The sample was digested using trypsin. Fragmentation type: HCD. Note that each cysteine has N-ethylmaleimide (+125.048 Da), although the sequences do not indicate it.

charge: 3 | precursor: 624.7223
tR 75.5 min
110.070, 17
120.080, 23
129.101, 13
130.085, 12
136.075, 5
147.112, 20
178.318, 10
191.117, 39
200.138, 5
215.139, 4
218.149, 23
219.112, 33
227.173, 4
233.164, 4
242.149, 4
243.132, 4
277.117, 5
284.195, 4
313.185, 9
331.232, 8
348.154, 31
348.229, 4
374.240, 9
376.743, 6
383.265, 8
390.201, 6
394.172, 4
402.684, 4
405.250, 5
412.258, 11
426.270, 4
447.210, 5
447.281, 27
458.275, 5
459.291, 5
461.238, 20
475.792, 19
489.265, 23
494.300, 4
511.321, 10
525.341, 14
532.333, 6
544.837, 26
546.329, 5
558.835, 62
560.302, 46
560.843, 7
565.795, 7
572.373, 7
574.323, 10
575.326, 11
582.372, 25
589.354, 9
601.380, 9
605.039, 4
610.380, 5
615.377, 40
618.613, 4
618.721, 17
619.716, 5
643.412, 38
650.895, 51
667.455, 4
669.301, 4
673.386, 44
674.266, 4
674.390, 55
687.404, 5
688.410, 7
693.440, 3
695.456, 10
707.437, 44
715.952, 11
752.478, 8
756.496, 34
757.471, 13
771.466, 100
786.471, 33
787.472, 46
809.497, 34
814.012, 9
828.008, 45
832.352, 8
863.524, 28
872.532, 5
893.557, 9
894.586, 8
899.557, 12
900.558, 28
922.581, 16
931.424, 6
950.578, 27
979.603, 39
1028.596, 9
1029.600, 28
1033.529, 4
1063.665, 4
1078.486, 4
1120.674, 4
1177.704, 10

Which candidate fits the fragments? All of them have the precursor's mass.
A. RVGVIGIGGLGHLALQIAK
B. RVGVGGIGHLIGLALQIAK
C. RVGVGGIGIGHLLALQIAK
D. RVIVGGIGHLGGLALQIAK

RVGVIGIGGLGHLALQIAK, listed as A. Matches among the b and y ions: 33 for A, 14 for B, 18 for C and 24 for D.

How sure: almost certain
Peak annotations: {"110.070": "imm(H)", "120.080": "b2-NH3 2+", "129.101": "y1-H2O", "130.085": "y1-NH3", "147.112": "y1", "200.138": "y2-H2O", "218.149": "y2", "242.149": "int. LQ", "284.195": "int. IGI", "313.185": "int. ALQ", "331.232": "y3", "348.229": "b7 2+", "376.743": "b8 2+", "383.265": "int. VIGI", "405.250": "b9 2+", "426.270": "int. LALQ", "447.281": "y8 2+", "459.291": "y4", "475.792": "y9 2+", "532.333": "y10 2+", "558.835": "b12 2+", "560.843": "y11 2+", "572.373": "y5", "582.372": "b6", "589.354": "y12 2+", "615.377": "b13 2+", "618.721": "precursor-H2O 3+", "643.412": "y6", "650.895": "b14 2+", "695.456": "b7", "707.437": "b15 2+", "752.478": "b8", "756.496": "y7", "771.466": "b16 2+", "809.497": "b9", "828.008": "b17 2+", "863.524": "b18 2+", "893.557": "y8", "894.586": "a10", "922.581": "b10", "950.578": "y9", "979.603": "b11", "1063.665": "y10", "1120.674": "y11", "1177.704": "y12"}